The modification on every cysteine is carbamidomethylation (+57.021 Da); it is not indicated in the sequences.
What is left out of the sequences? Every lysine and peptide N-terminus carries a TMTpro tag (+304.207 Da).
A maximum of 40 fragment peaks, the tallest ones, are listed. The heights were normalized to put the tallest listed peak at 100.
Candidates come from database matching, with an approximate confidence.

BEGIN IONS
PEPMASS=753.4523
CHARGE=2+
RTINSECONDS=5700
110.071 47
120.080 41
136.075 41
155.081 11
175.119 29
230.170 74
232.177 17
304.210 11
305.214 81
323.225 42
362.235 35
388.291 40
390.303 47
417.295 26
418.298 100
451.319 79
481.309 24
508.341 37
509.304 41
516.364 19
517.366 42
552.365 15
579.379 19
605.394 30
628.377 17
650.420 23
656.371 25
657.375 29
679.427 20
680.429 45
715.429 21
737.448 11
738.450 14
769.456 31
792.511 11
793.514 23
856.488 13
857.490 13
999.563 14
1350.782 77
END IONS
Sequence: GFFLSAAGK
Confidence: firm, 99%
Also possible: none in contention
Modified residues: only the fixed ones
Molecular formula: C59[13C]14H114N12[15N]4O17
Precursor mass error: +0.1 ppm
Intensity explained: 37%
Backbone bonds with an ion: 8 of 8
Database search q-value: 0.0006
Measured neutral mass: 1504.890 Da
Annotated peaks: whole tag (305.214), y_1 (451.319), imm F (120.080), b_2 (509.304), y_2 (508.341), b_1 (362.235), b_4 (769.456), b_3 (656.371), a_2 (481.309), y_4 (650.420), y_3 (579.379), a_3 (628.377), b_5 isotope (857.490), b_5 (856.488), y_5 (737.448)

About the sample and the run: The sample is from Mus musculus. Experimental condition: material: chondrocytes; extract: total protein (unenriched); fraction: 01. The proteins were cleaved with trypsin. Recorded on Orbitrap Fusion Lumos.